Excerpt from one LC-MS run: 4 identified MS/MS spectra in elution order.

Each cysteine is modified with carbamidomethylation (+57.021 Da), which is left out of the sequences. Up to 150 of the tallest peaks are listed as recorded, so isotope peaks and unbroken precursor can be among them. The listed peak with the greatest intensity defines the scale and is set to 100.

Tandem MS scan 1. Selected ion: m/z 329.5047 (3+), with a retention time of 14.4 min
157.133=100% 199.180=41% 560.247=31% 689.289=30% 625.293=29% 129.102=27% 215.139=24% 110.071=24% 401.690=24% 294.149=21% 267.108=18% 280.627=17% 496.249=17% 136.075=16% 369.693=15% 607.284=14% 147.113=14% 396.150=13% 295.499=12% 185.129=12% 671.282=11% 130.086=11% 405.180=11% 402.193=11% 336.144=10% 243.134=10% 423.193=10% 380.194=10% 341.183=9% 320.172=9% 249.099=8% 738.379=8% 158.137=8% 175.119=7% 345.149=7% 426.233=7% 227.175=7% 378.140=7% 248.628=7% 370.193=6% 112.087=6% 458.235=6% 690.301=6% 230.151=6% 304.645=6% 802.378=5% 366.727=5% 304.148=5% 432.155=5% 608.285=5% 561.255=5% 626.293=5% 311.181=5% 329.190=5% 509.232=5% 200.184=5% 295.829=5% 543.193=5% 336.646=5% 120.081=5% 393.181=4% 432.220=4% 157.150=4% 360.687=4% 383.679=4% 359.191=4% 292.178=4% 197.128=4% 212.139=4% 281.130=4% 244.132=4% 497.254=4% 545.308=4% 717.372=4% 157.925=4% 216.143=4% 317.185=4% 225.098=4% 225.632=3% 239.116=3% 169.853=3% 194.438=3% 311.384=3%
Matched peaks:
m/z 147.113: y1
m/z 294.149: y2
m/z 423.193: y3
m/z 560.247: y4
m/z 280.627: y4 2+
m/z 689.289: y5
m/z 345.149: y5 2+
m/z 802.378: y6
m/z 401.690: y6 2+
m/z 458.235: y7 2+
m/z 185.129: b2
m/z 129.102: y1-H2O
m/z 130.086: y1-NH3
m/z 230.151: y2-CH4SO
m/z 359.191: y3-CH4SO
m/z 405.180: y3-H2O
m/z 496.249: y4-CH4SO
m/z 248.628: y4-CH4SO 2+
m/z 625.293: y5-CH4SO
m/z 671.282: y5-H2O
m/z 336.144: y5-H2O 2+
m/z 738.379: y6-CH4SO
m/z 369.693: y6-CH4SO 2+
m/z 393.181: y6-NH3 2+
m/z 426.233: y7-CH4SO 2+
m/z 157.133: a2
m/z 199.180: internal-LI-CO
m/z 215.139: internal-IE-CO
m/z 227.175: internal-LI
m/z 239.116: internal-EH-CO
m/z 243.134: internal-IE
m/z 249.099: internal-EH-H2O
m/z 267.108: internal-EH
m/z 378.140: internal-EHE-H2O
m/z 380.194: internal-IEH
m/z 396.150: internal-EHE
m/z 509.232: internal-IEHE
m/z 110.071: imm(H)
m/z 158.137: a2 isotope
m/z 200.184: internal-LI-CO isotope
m/z 216.143: internal-IE-CO isotope
m/z 281.130: y4 2+ isotope
m/z 336.646: y5-H2O 2+ isotope
m/z 370.193: y6-CH4SO 2+ isotope
m/z 402.193: y6 2+ isotope
m/z 497.254: y4-CH4SO isotope
m/z 561.255: y4 isotope
m/z 626.293: y5-CH4SO isotope
Plausible peptides:
1) ALIEHEM[Oxidation]K (0.99)
Mods: oxidation on M7; Calculated monoisotopic mass: 985.4903 Da; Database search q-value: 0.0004

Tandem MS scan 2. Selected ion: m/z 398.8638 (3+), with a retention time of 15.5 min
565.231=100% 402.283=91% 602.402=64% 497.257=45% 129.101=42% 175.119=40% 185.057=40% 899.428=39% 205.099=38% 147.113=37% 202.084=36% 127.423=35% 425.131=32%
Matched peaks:
m/z 147.113: y1
m/z 402.283: y3
m/z 602.402: y5
m/z 497.257: y8 2+
m/z 202.084: b2
m/z 129.101: y1-H2O
m/z 185.057: b2-NH3
Plausible peptides:
1) SNM[Oxidation]EDSIVRK (0.90)
Mods: oxidation on M3; Calculated monoisotopic mass: 1193.5710 Da; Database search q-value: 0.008; Protein match: Cullin-5 (Cul5, Q9D5V5)

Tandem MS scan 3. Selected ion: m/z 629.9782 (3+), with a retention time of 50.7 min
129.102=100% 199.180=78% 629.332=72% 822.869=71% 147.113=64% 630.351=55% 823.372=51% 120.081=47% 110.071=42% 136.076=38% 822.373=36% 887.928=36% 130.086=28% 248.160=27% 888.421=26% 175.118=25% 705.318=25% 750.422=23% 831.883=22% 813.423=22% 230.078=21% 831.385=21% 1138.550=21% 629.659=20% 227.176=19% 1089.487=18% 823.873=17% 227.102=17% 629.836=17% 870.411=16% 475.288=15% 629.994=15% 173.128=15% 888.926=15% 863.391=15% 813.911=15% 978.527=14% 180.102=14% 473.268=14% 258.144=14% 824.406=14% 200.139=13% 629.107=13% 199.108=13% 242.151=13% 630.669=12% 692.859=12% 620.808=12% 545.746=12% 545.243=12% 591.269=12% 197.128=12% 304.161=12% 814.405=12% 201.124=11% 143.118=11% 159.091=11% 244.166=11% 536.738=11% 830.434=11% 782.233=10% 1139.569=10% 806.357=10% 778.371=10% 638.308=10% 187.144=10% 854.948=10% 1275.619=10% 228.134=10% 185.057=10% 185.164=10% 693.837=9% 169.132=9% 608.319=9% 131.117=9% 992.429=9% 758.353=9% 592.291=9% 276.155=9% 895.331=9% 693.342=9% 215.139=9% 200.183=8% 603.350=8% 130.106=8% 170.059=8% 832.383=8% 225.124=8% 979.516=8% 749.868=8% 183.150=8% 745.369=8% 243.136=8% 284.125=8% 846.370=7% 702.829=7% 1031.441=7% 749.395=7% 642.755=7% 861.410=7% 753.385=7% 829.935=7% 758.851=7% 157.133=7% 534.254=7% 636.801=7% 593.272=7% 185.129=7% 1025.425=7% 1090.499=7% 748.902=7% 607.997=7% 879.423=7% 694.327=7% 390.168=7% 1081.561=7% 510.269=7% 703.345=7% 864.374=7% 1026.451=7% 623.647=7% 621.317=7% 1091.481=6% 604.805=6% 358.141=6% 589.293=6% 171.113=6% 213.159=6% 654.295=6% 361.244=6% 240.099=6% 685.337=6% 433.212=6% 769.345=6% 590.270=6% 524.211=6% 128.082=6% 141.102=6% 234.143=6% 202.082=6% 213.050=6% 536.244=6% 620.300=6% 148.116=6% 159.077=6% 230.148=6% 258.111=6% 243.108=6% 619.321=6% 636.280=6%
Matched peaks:
m/z 147.113: y1
m/z 248.160: y2
m/z 361.244: y3
m/z 475.288: y4
m/z 603.350: y5
m/z 750.422: y6
m/z 978.527: y8
m/z 1138.550: y9
m/z 1275.619: y10
m/z 638.308: y10 2+
m/z 702.829: y11 2+
m/z 831.385: y13 2+
m/z 887.928: y14 2+
m/z 592.291: y14 3+
m/z 227.176: b2
m/z 1025.425: b8
m/z 129.102: y1-H2O
m/z 130.086: y1-NH3
m/z 230.148: y2-H2O
m/z 693.837: y11-H2O 2+
m/z 694.327: y11-NH3 2+
m/z 758.353: y12-H2O 2+
m/z 822.373: y13-H2O 2+
m/z 822.869: y13-NH3 2+
m/z 879.423: y14-NH3 2+
m/z 199.180: a2
m/z 524.211: internal-QEEH
m/z 110.071: imm(H)
m/z 120.081: imm(F)
m/z 130.106: y1-H2O isotope
m/z 148.116: y1 isotope
m/z 200.183: a2 isotope
m/z 758.851: y12-H2O 2+ isotope
m/z 823.372: y13-NH3 2+ isotope
m/z 823.873: y13-NH3 2+ 2nd isotope
m/z 831.883: y13 2+ isotope
m/z 832.383: y13 2+ 2nd isotope
Plausible peptides:
1) LLQEEHCDIFQNLTK (0.99)
Mods: only the fixed ones; Calculated monoisotopic mass: 1886.9196 Da; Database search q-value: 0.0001; Protein match: Phosphodiesterase (Pde4b, B1AWC9)

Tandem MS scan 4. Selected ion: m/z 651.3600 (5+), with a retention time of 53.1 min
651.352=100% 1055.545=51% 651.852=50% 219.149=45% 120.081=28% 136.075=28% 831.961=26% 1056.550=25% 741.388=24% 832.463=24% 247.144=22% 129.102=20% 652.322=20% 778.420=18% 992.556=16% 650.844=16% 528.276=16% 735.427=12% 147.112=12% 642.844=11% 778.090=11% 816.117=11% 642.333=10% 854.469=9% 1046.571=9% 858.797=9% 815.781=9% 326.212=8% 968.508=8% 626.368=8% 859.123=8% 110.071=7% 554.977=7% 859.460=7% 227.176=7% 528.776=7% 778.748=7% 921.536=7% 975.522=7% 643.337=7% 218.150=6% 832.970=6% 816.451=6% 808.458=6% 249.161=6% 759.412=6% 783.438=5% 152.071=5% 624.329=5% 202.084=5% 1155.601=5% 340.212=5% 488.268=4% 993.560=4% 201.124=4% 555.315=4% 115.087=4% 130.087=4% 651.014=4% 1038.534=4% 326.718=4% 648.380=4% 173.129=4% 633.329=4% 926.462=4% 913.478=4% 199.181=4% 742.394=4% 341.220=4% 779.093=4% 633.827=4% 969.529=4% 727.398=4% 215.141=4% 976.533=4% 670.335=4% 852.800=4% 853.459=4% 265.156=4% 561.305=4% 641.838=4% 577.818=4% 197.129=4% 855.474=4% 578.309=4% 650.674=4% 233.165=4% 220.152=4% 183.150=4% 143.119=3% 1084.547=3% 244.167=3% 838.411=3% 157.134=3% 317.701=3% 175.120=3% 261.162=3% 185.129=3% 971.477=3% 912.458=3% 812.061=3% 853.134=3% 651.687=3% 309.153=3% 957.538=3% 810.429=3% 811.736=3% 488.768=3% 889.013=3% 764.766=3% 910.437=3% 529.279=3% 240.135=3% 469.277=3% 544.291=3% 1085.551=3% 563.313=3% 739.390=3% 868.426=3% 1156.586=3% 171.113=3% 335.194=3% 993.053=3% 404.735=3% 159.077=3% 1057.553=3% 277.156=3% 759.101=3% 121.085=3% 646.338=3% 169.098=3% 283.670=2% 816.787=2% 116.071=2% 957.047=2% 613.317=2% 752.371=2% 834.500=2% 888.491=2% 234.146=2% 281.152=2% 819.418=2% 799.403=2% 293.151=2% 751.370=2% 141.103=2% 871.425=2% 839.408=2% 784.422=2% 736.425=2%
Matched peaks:
m/z 147.112: y1
m/z 244.167: y2
m/z 341.220: y3
m/z 171.113: y3 2+
m/z 783.438: y14 2+
m/z 831.961: y15 2+
m/z 554.977: y15 3+
m/z 957.047: y17 2+
m/z 992.556: y18 2+
m/z 778.090: y21 3+
m/z 815.781: y22 3+
m/z 858.797: y23 3+
m/z 129.102: b2 2+
m/z 469.277: b4
m/z 283.670: b5 2+
m/z 340.212: b6 2+
m/z 808.458: b7
m/z 404.735: b7 2+
m/z 921.536: b8
m/z 739.390: b13 2+
m/z 563.313: b15 3+
m/z 130.087: y1-NH3
m/z 1156.586: b21-NH3 2+
m/z 110.071: imm(H)
m/z 136.075: imm(Y)
m/z 555.315: y15 3+ isotope
m/z 778.420: y21 3+ isotope
m/z 778.748: y21 3+ 2nd isotope
m/z 816.117: y22 3+ isotope
m/z 816.451: y22 3+ 2nd isotope
m/z 816.787: y22 3+ 3rd isotope
m/z 832.463: y15 2+ isotope
m/z 832.970: y15 2+ 2nd isotope
m/z 993.053: y18 2+ isotope
m/z 993.560: y18 2+ 2nd isotope
Plausible peptides:
1) KKPDPLEIGYQAHLPPESLSQLVSRQPPK (0.99)
Mods: none; Calculated monoisotopic mass: 3251.7666 Da; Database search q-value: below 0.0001

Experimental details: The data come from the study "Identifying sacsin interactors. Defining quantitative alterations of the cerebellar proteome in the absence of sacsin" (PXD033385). The study covers Homo sapiens and Mus musculus. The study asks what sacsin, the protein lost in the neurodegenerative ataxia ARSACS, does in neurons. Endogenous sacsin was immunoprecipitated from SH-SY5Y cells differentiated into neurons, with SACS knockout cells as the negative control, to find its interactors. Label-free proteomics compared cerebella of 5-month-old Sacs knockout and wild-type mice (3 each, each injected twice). Conditions of this sample: strain: C57BL/6; material: cerebellum; genotype: wild type; extract: whole tissue lysate (8 M urea); method: Orbitrap Exploris 480. The digestion used trypsin. Fragmentation was carried out by HCD.